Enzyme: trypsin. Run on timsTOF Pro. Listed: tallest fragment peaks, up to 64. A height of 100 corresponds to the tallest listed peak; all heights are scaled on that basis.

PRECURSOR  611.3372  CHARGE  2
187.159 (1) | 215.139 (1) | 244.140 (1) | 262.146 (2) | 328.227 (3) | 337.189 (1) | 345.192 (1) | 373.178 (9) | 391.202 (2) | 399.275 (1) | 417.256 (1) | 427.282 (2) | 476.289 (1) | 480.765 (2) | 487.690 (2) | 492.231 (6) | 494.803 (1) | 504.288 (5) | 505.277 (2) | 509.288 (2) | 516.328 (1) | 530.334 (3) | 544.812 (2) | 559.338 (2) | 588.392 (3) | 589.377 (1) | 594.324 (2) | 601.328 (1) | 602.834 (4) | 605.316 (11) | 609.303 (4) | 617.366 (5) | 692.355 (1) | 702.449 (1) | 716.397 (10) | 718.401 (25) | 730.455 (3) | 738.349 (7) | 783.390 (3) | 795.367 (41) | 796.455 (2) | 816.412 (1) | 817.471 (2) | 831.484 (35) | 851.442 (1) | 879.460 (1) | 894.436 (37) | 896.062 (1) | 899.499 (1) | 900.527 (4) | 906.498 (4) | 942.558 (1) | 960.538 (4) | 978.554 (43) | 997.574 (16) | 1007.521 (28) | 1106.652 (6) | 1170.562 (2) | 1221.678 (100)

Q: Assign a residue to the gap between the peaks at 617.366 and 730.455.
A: Spacing 113.089 -> leucine or isoleucine (L/I), residue mass 113.084.

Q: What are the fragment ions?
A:
  328.227 int. LLT
  373.178 y(3)-H2O
  391.202 b(3)
  476.289 a(4)
  480.765 b(8)(2+)
  492.231 y(4)
  504.288 b(4)
  544.812 y(9)-H2O(2+)
  589.377 a(5)
  602.834 prec-NH3(2+)
  605.316 y(5)
  617.366 b(5)
  718.401 y(6)
  730.455 b(6)
  831.484 b(7)
  960.538 b(8)
  978.554 y(8)
  1106.652 y(9)
  1221.678 prec

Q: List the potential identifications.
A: DKFLLLTEDK, very high

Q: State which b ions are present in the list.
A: b3, b4, b5, b6, b7 and b8.

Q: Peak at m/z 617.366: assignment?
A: That peak, m/z 617.366, is b(5): the first 5 residues (DKFLL), charge 1+.

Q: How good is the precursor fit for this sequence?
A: The calculated m/z comes out at 611.3399, for an error of -4.4 ppm.

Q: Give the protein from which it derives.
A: Electron transfer flavoprotein-ubiquinone oxidoreductase (L914_13662, W2IK50), residues 125 to 134; it is shared, with other genes numbering 2.